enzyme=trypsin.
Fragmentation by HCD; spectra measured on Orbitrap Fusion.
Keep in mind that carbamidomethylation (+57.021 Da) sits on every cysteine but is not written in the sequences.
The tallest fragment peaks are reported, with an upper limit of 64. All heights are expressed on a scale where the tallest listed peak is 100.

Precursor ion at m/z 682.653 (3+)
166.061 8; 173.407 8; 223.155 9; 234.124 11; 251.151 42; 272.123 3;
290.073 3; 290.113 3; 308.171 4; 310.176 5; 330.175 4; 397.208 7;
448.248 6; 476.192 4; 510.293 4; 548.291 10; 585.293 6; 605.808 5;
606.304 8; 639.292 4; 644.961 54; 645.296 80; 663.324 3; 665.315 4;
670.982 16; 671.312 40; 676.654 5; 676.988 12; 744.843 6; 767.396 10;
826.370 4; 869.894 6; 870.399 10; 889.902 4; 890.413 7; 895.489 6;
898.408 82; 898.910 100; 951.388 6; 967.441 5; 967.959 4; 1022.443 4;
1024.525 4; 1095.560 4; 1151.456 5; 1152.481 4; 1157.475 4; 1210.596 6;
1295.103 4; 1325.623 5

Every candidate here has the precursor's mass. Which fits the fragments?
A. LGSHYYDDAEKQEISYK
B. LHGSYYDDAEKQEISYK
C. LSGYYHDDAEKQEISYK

LHGSYYDDAEKQEISYK, option B. The number of matched b and y ions is 18 for A, 22 for B and 16 for C.

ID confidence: very high
Identified fragments: y2 at 310.176 | y3 at 397.208 | y4 at 510.293 | y6 at 767.396 | y7 at 895.489 | y7 2+ at 448.248 | y8 at 1024.525 | y9 at 1095.560 | y9 2+ at 548.291 | y10 at 1210.596 | y10 2+ at 605.808 | y11 at 1325.623 | y11 2+ at 663.324 | y12 2+ at 744.843 | y13 2+ at 826.370 | y14 2+ at 869.894 | y15 2+ at 898.408 | y16 3+ at 644.961 | b2 at 251.151 | b3 at 308.171 | b8 at 951.388 | b8 2+ at 476.192 | b10 at 1151.456 | y15-NH3 2+ at 889.902 | a2 at 223.155 | prec-H2O 3+ at 676.654 | prec-NH3 3+ at 676.988 | y16 3+ isotope at 645.296 | y14 2+ isotope at 870.399 | y15 2+ isotope at 898.910